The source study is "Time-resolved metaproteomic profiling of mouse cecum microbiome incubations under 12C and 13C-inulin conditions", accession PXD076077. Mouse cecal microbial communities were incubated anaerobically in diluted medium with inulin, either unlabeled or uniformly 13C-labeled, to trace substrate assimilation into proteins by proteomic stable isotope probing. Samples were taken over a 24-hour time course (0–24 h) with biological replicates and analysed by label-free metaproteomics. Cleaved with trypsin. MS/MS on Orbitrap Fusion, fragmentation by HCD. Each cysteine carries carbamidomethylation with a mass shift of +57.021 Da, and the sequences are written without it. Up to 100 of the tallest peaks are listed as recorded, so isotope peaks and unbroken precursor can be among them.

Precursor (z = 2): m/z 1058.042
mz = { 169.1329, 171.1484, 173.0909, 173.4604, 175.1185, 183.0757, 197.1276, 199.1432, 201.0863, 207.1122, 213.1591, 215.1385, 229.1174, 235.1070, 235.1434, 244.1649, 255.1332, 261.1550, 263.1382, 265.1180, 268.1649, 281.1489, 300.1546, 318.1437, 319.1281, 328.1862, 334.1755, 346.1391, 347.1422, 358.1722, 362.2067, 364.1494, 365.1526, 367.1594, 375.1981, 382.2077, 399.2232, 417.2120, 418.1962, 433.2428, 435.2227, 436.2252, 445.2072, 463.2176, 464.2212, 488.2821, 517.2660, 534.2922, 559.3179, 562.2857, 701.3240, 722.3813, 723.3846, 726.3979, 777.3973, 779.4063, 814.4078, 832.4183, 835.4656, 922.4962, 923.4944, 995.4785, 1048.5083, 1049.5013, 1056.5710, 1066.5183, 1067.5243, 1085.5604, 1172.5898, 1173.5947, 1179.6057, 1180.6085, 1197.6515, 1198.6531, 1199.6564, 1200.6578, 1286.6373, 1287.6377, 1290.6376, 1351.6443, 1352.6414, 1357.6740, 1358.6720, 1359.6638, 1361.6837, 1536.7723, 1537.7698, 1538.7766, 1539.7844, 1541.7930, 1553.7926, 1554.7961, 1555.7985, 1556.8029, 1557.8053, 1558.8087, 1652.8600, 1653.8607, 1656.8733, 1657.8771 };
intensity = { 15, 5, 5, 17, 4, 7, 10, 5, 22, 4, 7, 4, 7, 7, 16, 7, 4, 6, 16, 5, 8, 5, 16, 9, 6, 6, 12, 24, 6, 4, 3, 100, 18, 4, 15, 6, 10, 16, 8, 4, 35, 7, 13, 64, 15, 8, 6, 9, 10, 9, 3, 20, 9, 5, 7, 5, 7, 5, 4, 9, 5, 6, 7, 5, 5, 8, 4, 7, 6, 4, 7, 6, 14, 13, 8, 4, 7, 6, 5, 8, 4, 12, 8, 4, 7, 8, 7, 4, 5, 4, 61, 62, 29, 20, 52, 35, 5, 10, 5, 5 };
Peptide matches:
- EAYVVPVANSYSIYAINNK (confidence 0.99)
Molecular formula: C97H147N23O30 | Monoisotopic mass: 2114.0684 Da | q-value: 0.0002 | Observed mass: 2114.069 Da | Order not fixed by the main ion series: E1-A2, P6-V7, N18-K19
Explained peaks:
b3	364.1494
b4	463.2176
y14 isotope	1554.7961
y14	1553.7926
a4	435.2227
y14 2nd isotope	1555.7985
b3-H2O	346.1391
b2	201.0863
y6	722.3813
y14 3rd isotope	1556.8029
b3 isotope	365.1526
internal YV-CO	235.1434
internal YV	263.1382
internal VP-CO	169.1329
b4 isotope	464.2212
y3	375.1981
b4-H2O	445.2072
internal AYV	334.1755
y12	1357.6740
internal VP	197.1276
y5	559.3179
y6 isotope	723.3846
b5	562.2857
y8	922.4962
a5	534.2922
y12 isotope	1358.6720
y14-NH3	1536.7723
y4	488.2821
internal PVA	268.1649
y14-NH3 isotope	1537.7698
b2-H2O	183.0757
a4 isotope	436.2252
internal AY	235.1070
y14++	777.3973
y11	1286.6373
y9	1085.5604
y2	261.1550
b3-H2O isotope	347.1422
internal PVAN	382.2077
y10	1172.5898
y11 isotope	1287.6377
y8 isotope	923.4944
internal VV-CO	171.1484
y14-NH3 3rd isotope	1539.7844
internal VV	199.1432
y15	1652.8600
a2	173.0909
y10 isotope	1173.5947
y12 2nd isotope	1359.6638
internal AY-CO	207.1122
y14-NH3 2nd isotope	1538.7766
y7	835.4656
y3-NH3	358.1722
internal AYVV	433.2428
internal YVV	362.2067